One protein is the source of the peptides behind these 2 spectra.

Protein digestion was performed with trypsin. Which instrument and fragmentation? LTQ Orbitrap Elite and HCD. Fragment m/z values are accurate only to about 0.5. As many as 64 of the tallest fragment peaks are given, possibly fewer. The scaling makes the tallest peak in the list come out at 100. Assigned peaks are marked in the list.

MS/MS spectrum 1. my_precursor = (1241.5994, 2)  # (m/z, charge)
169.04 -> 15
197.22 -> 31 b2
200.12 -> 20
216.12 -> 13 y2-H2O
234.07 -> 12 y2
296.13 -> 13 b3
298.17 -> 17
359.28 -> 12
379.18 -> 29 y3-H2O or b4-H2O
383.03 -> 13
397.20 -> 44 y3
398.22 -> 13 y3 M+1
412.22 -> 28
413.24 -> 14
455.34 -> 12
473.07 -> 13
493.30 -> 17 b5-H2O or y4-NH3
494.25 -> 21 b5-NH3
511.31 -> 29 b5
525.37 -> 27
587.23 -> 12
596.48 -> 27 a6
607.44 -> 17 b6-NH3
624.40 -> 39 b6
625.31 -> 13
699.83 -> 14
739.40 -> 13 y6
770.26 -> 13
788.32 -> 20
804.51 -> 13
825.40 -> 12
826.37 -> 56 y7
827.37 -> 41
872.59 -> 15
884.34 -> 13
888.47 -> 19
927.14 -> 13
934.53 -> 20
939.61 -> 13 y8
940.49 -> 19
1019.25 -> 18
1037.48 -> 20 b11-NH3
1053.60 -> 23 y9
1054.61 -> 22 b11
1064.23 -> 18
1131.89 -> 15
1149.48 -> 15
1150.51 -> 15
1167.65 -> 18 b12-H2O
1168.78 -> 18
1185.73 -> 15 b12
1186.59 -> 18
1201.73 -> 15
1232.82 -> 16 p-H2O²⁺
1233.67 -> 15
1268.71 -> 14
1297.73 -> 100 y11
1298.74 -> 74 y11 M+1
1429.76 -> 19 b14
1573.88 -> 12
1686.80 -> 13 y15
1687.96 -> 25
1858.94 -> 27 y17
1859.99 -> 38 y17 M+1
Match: VPVTNIGDNGSMPFNISNDIYSK 99%

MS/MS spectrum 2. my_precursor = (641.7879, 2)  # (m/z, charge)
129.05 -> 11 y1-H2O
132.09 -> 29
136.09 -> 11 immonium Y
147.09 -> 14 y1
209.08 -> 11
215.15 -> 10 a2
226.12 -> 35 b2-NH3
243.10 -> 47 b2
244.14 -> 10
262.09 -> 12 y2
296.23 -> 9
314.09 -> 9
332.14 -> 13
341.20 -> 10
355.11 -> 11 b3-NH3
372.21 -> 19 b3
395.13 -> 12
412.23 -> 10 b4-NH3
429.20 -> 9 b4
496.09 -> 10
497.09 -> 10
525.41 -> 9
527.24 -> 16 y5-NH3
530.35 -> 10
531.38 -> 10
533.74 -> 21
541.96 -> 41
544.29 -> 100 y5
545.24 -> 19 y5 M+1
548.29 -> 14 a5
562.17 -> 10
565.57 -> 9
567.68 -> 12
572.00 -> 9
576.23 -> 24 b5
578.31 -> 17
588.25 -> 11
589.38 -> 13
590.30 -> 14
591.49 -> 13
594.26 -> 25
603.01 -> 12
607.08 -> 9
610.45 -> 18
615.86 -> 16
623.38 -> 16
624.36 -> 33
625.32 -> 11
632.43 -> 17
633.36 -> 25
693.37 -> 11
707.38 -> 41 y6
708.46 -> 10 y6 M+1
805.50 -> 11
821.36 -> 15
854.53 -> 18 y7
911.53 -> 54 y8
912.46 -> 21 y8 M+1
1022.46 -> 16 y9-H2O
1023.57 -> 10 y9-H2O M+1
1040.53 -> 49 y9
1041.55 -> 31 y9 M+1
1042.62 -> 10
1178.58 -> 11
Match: NQEGFYPNADK 99%

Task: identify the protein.
Endoglucanase (Ccel_2392, B8I5I9, Ruminiclostridium cellulolyticum).

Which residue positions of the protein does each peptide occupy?
NQEGFYPNADK (221-231), VPVTNIGDNGSMPFNISNDIYSK (294-316).

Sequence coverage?
Covered: 34 of 874 residues = 4%.